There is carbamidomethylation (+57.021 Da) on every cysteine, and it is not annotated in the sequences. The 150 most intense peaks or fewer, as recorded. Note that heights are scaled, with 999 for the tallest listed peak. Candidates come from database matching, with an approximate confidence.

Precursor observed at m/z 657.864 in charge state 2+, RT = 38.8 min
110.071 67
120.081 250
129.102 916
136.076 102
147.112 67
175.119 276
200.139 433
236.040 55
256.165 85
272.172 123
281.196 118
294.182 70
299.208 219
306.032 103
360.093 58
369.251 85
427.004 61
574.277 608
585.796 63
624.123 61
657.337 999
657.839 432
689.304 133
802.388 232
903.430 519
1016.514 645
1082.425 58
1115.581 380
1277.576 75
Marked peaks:
mz,ion
1016.514,y9
574.277,y5
903.430,y8
200.139,b2
1115.581,y10
175.119,y1
802.388,y7
299.208,b3
689.304,y6
272.172,y2
281.196,b3-H2O
Leading candidate: AKVLTLDGMNPR, 0.99
Mods: none | Formula: C56H99N17O17S | Calculated mass: 1313.7126 Da | Matched intensity: 51% | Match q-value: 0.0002 | Stretches of unproven order: A1-K2, G8-N10

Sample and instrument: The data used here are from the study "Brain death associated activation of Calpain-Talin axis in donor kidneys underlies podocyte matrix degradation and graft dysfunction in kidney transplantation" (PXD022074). The sample was prepared from Homo sapiens. The sample: run type: fraction series; material: kidney cortex biopsy, pooled; fraction: gel slice 13. Proteins were cut into peptides with trypsin. The measurements were made on Q Exactive HF.